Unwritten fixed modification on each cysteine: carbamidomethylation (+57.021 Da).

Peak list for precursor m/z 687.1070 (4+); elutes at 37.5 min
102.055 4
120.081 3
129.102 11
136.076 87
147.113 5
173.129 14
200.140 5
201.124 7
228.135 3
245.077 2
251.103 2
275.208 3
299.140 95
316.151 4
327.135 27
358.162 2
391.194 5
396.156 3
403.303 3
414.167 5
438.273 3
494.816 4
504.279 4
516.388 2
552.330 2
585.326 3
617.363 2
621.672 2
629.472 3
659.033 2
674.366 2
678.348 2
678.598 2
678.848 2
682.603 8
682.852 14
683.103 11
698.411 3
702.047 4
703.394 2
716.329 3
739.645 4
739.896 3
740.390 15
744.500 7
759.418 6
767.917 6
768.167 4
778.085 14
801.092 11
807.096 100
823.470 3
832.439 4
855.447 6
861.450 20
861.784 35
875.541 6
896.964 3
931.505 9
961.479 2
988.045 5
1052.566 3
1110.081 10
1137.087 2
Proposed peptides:
  YYSLDELSEKGIEDDLMDLIKKK (99%)
PTMs: none | Formula: C122H197N27O42S | Cleavages seen: 19 of 22 | Species: Homo sapiens
Peak identities: 102.055 E immonium | 129.102 y1-H2O | 136.076 Y immonium | 147.113 y1 | 173.129 internal-SL-CO | 201.124 internal-SL | 245.077 internal-DE | 251.103 internal-YS | 275.208 y2 | 299.140 a2 | 316.151 internal-SLD | 327.135 b2 | 358.162 internal-LDE | 396.156 b3-H2O | 403.303 y3 | 414.167 b3 | 438.273 y7++ | 494.816 y8++ | 516.388 y4 | 552.330 y9++ | 629.472 y5 | 659.033 y17+++ | 674.366 y11++ | 682.603 parent-H2O++++ | 682.852 parent-NH3++++ | 683.103 parent-NH3++++ M+1 | 702.047 y18+++ | 740.390 y19+++ | 744.500 y6 | 759.418 y13++ | 778.085 y20+++ | 807.096 y21+++ | 823.470 y14++ | 861.450 y22+++ | 861.784 y22+++ M+1 | 875.541 y7 | 931.505 y16++ | 988.045 y17++ | 1052.566 y18++ | 1110.081 y19++

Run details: This sample is of Homo sapiens origin. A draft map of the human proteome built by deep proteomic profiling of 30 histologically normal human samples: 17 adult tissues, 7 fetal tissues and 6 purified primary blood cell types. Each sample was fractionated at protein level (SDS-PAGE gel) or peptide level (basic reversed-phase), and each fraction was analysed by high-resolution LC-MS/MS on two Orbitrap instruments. The sample: clinical group: histologically normal; time: fetal; material: ovary; extract: basic reversed-phase peptide fractionation; method: basic reversed-phase fractionation, LTQ Orbitrap Velos; fraction: 18. Digestion protease: trypsin. How were the ions fragmented? By HCD.